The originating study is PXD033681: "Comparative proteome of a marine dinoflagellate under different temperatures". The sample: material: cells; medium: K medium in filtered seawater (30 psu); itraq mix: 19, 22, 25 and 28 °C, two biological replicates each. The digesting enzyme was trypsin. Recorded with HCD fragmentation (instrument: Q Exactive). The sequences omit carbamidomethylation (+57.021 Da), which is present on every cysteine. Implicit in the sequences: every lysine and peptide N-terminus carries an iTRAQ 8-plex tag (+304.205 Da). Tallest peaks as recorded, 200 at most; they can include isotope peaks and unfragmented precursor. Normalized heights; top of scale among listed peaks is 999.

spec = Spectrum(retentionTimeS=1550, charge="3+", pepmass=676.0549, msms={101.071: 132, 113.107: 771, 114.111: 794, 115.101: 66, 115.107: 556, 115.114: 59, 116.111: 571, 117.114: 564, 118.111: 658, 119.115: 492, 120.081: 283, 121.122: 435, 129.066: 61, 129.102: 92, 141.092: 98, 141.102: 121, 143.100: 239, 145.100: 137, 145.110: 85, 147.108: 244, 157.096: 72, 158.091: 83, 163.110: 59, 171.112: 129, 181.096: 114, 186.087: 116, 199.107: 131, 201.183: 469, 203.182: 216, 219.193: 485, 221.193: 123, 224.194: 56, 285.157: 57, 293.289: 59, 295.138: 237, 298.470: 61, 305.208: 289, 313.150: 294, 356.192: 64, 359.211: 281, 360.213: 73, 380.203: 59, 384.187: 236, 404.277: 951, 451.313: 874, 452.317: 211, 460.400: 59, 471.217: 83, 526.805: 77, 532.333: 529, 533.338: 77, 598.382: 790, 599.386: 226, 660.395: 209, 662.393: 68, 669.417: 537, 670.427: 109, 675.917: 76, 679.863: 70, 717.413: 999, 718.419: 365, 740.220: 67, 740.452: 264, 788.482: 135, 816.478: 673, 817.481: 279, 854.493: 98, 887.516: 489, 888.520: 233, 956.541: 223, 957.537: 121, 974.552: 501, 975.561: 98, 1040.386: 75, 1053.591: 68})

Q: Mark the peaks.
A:
ion	m/z
y1 +K	451.313
y2 +F	598.382
y3 +A	669.417
y4 +A	740.452
y5 +N	854.493
y7^2+ +PT	526.805
b1 +V	404.277
b2 +Q	532.333
b3 +Q	660.395
b4 +G	717.413
b5 +V	816.478
b6 +A	887.516
b7 +S	974.552
b7-H2O	956.541
b8-H2O	1053.591
a5	788.482
internal-GV-CO	129.102
internal-GV	157.096
internal-QG-CO	158.091
internal-VA	171.112
internal-PT-H2O	181.096
internal-QG	186.087
internal-PT	199.107
internal-PTN-H2O	295.138
internal-PTN	313.150
internal-QGVA	356.192
internal-PTNA	384.187
Q immonium	101.071
cleaved tag	305.208
reporter	113.107
reporter	114.111
reporter	115.107
reporter	115.114
reporter	116.111
reporter	117.114
reporter	118.111
reporter	119.115
reporter	121.122
y1 isotope	452.317
b2 isotope	533.338
y2 isotope	599.386
b4 isotope	718.419
b5 isotope	817.481
b6 isotope	888.520
b7-H2O isotope	957.537
b7 isotope	975.561

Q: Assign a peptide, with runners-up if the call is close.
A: VQQGVASPTNAAFK
Match confidence: 99%

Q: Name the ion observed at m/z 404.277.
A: m/z 404.277: b1, the first residue (V), charge 1+.

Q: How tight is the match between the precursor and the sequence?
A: The m/z should be 676.0562 in theory, so the error is -2.0 ppm.

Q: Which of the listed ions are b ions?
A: b1, b2, b3, b4, b5, b6 and b7.

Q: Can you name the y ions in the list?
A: y1, y2, y3, y4, y5 and y7.